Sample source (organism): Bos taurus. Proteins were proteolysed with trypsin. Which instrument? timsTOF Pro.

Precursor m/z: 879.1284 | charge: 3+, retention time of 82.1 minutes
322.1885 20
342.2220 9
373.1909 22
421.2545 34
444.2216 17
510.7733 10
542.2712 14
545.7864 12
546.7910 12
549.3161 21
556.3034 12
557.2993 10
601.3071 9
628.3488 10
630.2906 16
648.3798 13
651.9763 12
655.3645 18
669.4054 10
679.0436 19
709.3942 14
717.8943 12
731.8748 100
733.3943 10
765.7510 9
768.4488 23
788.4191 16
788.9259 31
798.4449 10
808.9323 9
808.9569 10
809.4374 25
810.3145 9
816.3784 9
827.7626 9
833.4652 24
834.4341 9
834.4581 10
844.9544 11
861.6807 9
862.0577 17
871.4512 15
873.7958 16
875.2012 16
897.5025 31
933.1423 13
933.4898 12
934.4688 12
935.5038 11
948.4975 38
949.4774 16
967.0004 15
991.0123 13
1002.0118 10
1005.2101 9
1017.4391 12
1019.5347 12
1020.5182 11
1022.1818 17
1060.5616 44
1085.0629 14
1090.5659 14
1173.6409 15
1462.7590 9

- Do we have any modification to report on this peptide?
  Yes. Mods: deamidation on Q8.

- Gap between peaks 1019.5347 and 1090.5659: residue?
  The residue matching the gap of 71.0312 is alanine (A), residue mass 71.0371.

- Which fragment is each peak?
  322.1885 y2; 421.2545 y3; 444.2216 int. PFQA; 545.7864 y10++; 549.3161 y4; 601.3071 y11-NH3++; 630.2906 int. PFQAAD; 648.3798 y5; 655.3645 b6; 731.8748 y13++; 768.4488 b7; 788.4191 y14++; 833.4652 y7; 897.5025 b8; 934.4688 y16++; 948.4975 y8; 991.0123 y17++; 1019.5347 y9; 1060.5616 b9; 1090.5659 y10; 1173.6409 b10; 1462.7590 y13

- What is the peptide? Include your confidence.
  VLVDDILQ[Deamidated]YLPFQAADGQVQVFR 0.98

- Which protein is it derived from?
  Fc gamma binding protein (FCGBP, A0AAA9SGY6), residues 941 to 963.